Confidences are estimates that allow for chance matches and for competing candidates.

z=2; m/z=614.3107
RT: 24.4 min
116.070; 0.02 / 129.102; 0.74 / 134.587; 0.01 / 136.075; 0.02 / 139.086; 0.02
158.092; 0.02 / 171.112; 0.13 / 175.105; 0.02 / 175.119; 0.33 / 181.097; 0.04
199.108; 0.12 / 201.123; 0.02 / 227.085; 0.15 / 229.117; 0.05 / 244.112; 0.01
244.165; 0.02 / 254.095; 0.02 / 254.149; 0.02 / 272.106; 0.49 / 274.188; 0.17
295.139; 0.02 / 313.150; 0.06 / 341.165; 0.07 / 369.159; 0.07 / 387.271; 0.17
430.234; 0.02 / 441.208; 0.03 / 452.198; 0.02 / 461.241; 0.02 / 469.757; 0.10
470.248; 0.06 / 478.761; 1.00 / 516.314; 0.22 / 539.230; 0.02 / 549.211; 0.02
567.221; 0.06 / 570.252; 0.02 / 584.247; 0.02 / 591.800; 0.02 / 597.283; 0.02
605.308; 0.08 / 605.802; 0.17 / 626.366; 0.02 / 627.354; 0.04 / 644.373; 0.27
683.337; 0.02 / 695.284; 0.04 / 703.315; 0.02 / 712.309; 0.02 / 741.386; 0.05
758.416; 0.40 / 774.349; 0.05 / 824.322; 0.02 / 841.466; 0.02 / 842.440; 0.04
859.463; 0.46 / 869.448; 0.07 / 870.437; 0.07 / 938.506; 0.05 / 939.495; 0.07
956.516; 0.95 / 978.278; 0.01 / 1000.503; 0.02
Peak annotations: 175.119 y(1) | 274.188 y(2) | 387.271 y(3) | 516.314 y(4) | 644.373 y(5) | 758.416 y(6) | 859.463 y(7) | 430.234 y(7)++ | 956.516 y(8) | 478.761 y(8)++ | 272.106 b(2) | 369.159 b(3) | 584.247 b(5) | 712.309 b(6) | 158.092 y(1)-NH3 | 626.366 y(5)-H2O | 741.386 y(6)-NH3 | 842.440 y(7)-NH3 | 938.506 y(8)-H2O | 939.495 y(8)-NH3 | 469.757 y(8)-H2O++ | 470.248 y(8)-NH3++ | 254.095 b(2)-H2O | 452.198 b(4)-H2O | 567.221 b(5)-NH3 | 695.284 b(6)-NH3 | 824.322 b(7)-NH3 | 244.112 a(2) | 341.165 a(3) | 605.308 precursor-H2O++ | 605.802 precursor-NH3++ | 171.112 int PT-CO | 181.097 int PT-H2O | 199.108 int PT | 295.139 int PTN-H2O | 313.150 int PTN | 441.208 int PTNQ | 570.252 int PTNQE | 683.337 int PTNQEI
Best match: C[Pyro-carbamidomethyl]KPTNQEIVR - likely
Neutral mass: 1226.607 Da

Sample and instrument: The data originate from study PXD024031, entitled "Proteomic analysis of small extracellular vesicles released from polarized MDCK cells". Taxon: Canis lupus familiaris. Experimental condition: strain: MDCK; material: small extracellular vesicles (100,000 g pellet) from conditioned medium; medium: culture medium without fetal bovine serum. The protease used was trypsin. MS used: Q Exactive.